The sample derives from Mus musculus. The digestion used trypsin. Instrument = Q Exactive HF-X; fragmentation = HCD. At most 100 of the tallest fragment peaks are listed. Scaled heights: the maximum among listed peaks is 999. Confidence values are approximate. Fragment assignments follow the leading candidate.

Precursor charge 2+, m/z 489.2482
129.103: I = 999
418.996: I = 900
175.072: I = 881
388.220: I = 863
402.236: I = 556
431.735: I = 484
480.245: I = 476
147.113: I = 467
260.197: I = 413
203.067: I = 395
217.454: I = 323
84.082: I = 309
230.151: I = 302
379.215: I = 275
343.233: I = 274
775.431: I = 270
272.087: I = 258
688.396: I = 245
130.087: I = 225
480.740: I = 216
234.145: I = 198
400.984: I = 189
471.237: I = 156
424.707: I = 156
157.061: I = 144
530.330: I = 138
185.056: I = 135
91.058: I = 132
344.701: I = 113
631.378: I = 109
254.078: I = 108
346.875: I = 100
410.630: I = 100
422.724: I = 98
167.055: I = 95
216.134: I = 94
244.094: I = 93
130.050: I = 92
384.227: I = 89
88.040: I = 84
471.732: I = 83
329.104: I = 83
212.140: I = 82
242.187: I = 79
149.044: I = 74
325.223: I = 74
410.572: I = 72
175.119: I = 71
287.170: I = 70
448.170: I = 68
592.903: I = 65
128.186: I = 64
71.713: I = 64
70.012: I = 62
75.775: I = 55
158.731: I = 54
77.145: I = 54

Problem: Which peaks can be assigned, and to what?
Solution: 84.082 (imm K-17) | 88.040 (a1) | 129.103 (y1-18) | 130.087 (y1-17) | 147.113 (y1) | 175.072 (a2) | 185.056 (b2-18) | 203.067 (b2) | 212.140 (internal TK-18) | 216.134 (y2-18) | 230.151 (internal TK) | 234.145 (y2) | 272.087 (b3-18) | 287.170 (y3-18) | 344.701 (y7^2+) | 379.215 (y8-18^2+) | 384.227 (y4-18) | 388.220 (y8^2+) | 402.236 (y4) | 431.735 (y9^2+) | 448.170 (b5) | 480.245 (precursor-18^2+) | 480.740 (precursor-17^2+) | 530.330 (y5) | 631.378 (y6) | 688.396 (y7) | 775.431 (y8)

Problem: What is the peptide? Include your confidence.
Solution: DSSGTKPASK
Match confidence: confident